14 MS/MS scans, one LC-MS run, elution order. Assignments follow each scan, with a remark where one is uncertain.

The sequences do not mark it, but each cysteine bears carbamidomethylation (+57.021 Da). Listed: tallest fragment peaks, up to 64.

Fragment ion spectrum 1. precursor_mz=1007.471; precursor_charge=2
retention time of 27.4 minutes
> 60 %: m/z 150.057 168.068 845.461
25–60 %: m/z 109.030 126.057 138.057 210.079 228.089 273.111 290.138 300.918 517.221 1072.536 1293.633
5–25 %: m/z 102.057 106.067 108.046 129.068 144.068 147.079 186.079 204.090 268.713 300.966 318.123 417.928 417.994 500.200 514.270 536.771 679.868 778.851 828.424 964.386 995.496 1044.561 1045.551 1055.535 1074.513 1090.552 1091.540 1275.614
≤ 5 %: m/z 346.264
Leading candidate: no confident match

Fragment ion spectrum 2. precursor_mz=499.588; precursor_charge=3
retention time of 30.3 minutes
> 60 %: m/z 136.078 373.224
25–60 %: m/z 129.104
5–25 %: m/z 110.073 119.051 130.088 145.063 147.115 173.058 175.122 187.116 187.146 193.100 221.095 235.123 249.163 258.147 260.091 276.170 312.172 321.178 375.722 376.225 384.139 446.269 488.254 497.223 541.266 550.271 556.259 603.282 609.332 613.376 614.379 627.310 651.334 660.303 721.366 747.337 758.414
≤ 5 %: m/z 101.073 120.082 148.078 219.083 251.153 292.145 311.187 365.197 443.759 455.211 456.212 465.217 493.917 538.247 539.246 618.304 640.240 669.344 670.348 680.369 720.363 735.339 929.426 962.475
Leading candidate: not identified

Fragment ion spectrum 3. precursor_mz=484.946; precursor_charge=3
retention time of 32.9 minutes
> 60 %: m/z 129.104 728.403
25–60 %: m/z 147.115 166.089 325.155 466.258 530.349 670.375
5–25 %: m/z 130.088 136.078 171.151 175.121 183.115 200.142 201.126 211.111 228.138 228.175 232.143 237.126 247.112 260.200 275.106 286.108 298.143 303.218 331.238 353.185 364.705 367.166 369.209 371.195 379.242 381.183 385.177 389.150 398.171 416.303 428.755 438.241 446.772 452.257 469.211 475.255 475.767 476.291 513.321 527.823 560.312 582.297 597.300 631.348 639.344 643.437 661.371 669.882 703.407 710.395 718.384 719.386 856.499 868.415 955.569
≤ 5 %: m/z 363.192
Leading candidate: no confident match

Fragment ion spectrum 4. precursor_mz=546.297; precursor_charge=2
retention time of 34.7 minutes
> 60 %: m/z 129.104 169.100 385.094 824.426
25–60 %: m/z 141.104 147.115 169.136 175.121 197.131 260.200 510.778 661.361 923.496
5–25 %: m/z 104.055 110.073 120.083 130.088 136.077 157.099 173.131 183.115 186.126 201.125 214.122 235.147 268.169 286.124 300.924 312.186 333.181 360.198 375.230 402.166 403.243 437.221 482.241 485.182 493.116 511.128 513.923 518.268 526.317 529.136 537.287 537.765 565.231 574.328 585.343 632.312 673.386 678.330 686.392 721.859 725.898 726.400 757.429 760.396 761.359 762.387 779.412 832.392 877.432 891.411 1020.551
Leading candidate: KSMIEQDIK
Match confidence: about even, 55%
Next best: none of these, about even, 45%
Assigned peaks:
m/z 129.104: y(1)-18
m/z 260.200: y(2)
m/z 147.115: y(1)
m/z 130.088: y(1)-17
m/z 632.312: y(5)
m/z 375.230: y(3)
m/z 104.055: imm M
m/z 482.241: y(8)(2+)
m/z 832.392: b(7)
m/z 537.287: precursor-18(2+)

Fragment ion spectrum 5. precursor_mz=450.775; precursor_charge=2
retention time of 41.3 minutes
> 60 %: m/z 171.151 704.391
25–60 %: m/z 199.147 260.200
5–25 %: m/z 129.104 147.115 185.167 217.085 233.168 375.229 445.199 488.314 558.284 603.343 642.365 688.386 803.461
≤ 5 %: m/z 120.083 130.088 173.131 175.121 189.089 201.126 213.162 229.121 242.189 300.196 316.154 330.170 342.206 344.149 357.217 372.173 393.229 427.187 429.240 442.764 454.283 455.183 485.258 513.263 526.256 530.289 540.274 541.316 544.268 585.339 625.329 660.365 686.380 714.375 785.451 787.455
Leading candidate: unassigned

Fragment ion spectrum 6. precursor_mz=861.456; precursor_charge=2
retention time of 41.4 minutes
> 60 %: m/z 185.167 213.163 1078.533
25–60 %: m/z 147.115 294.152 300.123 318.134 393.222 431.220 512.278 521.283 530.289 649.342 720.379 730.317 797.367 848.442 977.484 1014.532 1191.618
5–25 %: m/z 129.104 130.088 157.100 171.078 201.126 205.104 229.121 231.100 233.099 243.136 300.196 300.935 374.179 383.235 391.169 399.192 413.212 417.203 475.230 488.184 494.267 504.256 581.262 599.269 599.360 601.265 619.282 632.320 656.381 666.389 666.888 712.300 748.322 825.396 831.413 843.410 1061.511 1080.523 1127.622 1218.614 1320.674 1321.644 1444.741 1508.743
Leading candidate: no confident match

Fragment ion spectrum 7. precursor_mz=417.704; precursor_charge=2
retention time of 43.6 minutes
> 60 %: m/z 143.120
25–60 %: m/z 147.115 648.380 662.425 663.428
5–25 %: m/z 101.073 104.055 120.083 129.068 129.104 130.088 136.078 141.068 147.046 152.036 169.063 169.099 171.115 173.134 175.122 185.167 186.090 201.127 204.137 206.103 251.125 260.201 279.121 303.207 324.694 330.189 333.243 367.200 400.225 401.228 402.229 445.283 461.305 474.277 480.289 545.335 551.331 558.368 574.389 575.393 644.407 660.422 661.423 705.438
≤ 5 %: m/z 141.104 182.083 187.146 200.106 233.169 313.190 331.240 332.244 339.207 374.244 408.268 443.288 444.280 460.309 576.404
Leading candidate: no confident match

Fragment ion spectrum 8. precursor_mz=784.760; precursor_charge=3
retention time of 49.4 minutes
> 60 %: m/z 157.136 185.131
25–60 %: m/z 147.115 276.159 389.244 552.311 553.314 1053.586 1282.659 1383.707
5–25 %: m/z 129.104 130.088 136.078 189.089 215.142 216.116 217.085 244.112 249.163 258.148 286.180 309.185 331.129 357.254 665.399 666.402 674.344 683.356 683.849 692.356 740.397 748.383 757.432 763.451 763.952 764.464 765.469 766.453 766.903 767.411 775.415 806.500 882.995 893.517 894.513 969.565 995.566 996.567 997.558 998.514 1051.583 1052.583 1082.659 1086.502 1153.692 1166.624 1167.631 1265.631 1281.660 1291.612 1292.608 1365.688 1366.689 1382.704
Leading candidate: unidentified

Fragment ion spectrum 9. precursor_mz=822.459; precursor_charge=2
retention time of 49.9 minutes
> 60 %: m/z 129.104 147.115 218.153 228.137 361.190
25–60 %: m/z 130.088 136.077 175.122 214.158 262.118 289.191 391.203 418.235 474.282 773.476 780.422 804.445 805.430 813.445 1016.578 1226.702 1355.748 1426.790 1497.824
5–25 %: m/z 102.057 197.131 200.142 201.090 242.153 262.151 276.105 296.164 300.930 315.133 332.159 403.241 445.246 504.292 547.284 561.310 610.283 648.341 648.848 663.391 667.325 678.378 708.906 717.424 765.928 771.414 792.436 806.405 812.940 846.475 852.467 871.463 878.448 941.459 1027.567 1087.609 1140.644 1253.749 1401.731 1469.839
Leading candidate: not identified

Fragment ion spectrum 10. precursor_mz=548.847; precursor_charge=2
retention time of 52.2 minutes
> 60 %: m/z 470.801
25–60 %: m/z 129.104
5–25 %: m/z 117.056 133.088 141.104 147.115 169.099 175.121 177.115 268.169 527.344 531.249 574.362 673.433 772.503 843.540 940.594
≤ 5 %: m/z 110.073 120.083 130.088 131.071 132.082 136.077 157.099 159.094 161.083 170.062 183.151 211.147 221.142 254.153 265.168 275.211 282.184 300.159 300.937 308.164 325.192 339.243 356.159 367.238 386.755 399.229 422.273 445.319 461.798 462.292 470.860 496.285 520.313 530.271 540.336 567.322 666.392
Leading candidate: unidentified

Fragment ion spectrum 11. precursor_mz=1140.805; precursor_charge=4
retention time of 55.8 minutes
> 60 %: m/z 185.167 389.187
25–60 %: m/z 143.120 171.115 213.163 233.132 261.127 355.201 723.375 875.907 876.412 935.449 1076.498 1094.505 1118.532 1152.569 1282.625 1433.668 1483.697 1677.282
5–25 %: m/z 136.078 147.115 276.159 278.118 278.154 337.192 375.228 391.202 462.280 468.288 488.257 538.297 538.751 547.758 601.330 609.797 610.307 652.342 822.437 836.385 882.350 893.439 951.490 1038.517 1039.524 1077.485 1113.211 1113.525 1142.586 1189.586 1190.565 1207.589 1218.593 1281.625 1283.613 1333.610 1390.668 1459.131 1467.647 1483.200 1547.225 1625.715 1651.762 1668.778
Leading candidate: not identified

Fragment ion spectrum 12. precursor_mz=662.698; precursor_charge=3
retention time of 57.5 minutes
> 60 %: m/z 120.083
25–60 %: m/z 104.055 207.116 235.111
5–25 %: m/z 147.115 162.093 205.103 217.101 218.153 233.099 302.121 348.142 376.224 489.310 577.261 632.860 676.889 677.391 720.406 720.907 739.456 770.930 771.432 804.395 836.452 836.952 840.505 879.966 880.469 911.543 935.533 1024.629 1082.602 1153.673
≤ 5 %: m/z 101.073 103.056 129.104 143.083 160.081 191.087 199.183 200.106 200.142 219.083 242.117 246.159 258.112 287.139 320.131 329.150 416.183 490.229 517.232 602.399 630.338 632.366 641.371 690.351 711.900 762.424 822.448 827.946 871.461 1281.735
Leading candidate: unknown

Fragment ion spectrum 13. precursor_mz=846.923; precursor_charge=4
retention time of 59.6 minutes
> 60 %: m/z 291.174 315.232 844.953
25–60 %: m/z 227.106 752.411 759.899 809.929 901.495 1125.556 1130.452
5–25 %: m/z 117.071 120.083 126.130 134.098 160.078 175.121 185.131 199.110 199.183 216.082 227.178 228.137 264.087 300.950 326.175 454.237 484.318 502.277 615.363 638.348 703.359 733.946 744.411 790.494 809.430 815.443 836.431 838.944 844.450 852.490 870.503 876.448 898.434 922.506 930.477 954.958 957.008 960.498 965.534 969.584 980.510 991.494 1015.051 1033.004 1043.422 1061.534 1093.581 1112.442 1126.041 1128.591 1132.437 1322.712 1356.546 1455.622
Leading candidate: no peptide assigned

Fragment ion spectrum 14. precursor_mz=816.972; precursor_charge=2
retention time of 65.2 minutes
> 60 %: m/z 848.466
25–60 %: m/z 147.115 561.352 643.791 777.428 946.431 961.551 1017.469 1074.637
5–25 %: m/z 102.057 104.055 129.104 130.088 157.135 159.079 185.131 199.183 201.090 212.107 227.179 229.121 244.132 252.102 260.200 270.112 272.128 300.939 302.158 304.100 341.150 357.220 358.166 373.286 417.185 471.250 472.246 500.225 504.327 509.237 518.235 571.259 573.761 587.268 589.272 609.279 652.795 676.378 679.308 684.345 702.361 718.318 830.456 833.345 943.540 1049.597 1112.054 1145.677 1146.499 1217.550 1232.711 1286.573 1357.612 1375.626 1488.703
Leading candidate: IDELIQMVQFVAVK
Match confidence: more likely than not, 65%
Next best: none of these, less likely, 35%
Assigned peaks:
m/z 147.115: y(1)
m/z 130.088: y(1)-17
m/z 358.166: b(3)
m/z 102.057: imm E
m/z 129.104: y(1)-18
m/z 104.055: imm M
m/z 229.121: b(2)
m/z 1049.597: y(9)
m/z 471.250: b(4)

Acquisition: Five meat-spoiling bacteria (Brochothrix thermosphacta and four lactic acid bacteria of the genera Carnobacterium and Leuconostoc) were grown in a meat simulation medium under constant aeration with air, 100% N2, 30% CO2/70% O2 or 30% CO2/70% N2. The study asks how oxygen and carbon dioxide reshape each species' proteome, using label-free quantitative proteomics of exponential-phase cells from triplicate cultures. Recorded for this sample: material: bacterial cells; medium: meat simulation medium; time: exponential growth phase. Digestion of the proteins employed trypsin. Spectra from Q Exactive HF-X, fragmentation method HCD.